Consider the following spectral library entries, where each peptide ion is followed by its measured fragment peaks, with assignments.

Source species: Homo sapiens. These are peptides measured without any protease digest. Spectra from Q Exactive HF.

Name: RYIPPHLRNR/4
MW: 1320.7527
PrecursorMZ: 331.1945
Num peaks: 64
98.060 6
98.984 19
104.071 4
110.071 27 Imm-H
112.087 18 Imm-R-NH3
113.071 5
116.071 3
120.081 6
122.081 5
126.055 3
129.102 8
136.075 8 Imm-Y
146.592 8
148.060 5
157.108 17 y_1-H2O
157.133 8
166.061 9
166.086 3
175.119 18 y_1
176.988 4
185.128 10
203.134 20
207.124 5 internal PH-CO
219.097 8
223.155 3 internal HL-CO
231.097 7
233.128 6
235.118 20 internal PH
244.140 5
251.149 4 internal HL
261.123 5
272.135 3 y_2-NH3
275.150 9
279.676 5 y_4(2+)
289.162 5 y_2
292.176 39 a_2
303.147 5 b_2-NH3
303.172 5
316.925 3
318.190 5
318.684 3
320.171 71 b_2
337.198 23
339.693 22 y_5-NH3(2+)
348.206 26 y_5(2+)
366.716 3
367.712 3
387.728 4
388.220 21 y_6-NH3(2+)
396.733 100 y_6(2+)
405.260 46 a_3
428.237 5 y_3-NH3
433.255 42 b_3
436.746 12 y_7-NH3(2+)
445.259 44 y_3
539.308 3
541.320 16 y_4-NH3
558.349 4 y_4
635.377 4
636.361 7
678.377 8 y_5-NH3
695.406 3 y_5
733.409 4
775.433 4 y_6-NH3
Match probability: 99%